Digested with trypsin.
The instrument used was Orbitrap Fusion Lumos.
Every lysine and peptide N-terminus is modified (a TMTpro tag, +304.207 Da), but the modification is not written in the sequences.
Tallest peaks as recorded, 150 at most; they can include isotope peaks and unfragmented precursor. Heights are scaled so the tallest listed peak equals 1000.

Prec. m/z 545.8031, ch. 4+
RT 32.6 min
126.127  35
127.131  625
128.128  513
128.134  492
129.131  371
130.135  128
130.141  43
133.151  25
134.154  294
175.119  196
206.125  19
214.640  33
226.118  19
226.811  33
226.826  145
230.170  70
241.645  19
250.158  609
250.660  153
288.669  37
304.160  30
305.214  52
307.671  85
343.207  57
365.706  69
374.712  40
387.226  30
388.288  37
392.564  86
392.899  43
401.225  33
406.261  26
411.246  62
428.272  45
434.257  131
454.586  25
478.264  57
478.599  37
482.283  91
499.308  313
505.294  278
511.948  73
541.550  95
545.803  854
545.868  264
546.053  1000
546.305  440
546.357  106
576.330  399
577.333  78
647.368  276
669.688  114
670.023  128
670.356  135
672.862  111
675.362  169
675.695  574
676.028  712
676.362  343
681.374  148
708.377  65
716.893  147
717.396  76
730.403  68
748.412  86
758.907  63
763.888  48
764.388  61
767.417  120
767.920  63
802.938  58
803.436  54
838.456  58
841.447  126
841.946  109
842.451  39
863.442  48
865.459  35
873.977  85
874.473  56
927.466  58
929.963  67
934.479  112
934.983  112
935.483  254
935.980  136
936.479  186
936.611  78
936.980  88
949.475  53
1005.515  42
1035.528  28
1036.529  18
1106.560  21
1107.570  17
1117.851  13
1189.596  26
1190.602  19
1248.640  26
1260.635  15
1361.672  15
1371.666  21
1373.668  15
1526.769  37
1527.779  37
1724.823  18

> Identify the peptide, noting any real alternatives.
EAAATAGEKEDAPRR (high)

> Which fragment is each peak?
| m/z | ion |
|---|---|
| 126.127 | tag reporter |
| 127.131 | tag reporter |
| 128.128 | tag reporter |
| 128.134 | tag reporter |
| 129.131 | tag reporter |
| 130.135 | tag reporter |
| 130.141 | tag reporter |
| 133.151 | tag reporter |
| 134.154 | tag reporter |
| 175.119 | y1 |
| 206.125 | y3-NH3++ |
| 214.640 | y3++ |
| 241.645 | y4-NH3++ |
| 250.158 | y4++ |
| 250.660 | y4++ M+1 |
| 305.214 | intact tag |
| 307.671 | y5++ |
| 392.564 | y7+++ |
| 392.899 | y7+++ M+1 |
| 406.261 | a1 |
| 411.246 | y3-NH3 |
| 428.272 | y3 |
| 434.257 | b1 |
| 454.586 | y9+++ |
| 478.264 | y10+++ |
| 478.599 | y10+++ M+1 |
| 482.283 | y4-NH3 |
| 499.308 | y4 |
| 505.294 | b2 |
| 511.948 | y11+++ |
| 541.550 | parent-NH3++++ |
| 545.803 | parent++++ |
| 546.053 | parent++++ M+1 |
| 546.305 | parent++++ M+2 |
| 576.330 | b3 |
| 577.333 | b3 M+1 |
| 647.368 | b4 |
| 672.862 | y9-NH3++ |
| 681.374 | y9++ |
| 708.377 | y10-NH3++ |
| 716.893 | y10++ |
| 717.396 | y10++ M+1 |
| 730.403 | b5-H2O |
| 748.412 | b5 |
| 758.907 | y11-NH3++ |
| 767.417 | y11++ |
| 767.920 | y11++ M+1 |
| 802.938 | y12++ |
| 803.436 | y12++ M+1 |
| 838.456 | y13++ |
| 841.447 | b11++ |
| 841.946 | b11++ M+1 |
| 842.451 | b11++ M+2 |
| 865.459 | y14-NH3++ |
| 873.977 | y14++ |
| 874.473 | y14++ M+1 |
| 1005.515 | b8 |

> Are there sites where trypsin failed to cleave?
2; cleavage was missed after K9 and R14.

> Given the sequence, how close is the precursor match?
The m/z calculates to 545.8033, so the error is -0.4 ppm.

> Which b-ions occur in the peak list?
b1, b2, b3, b4, b5, b8 and b11.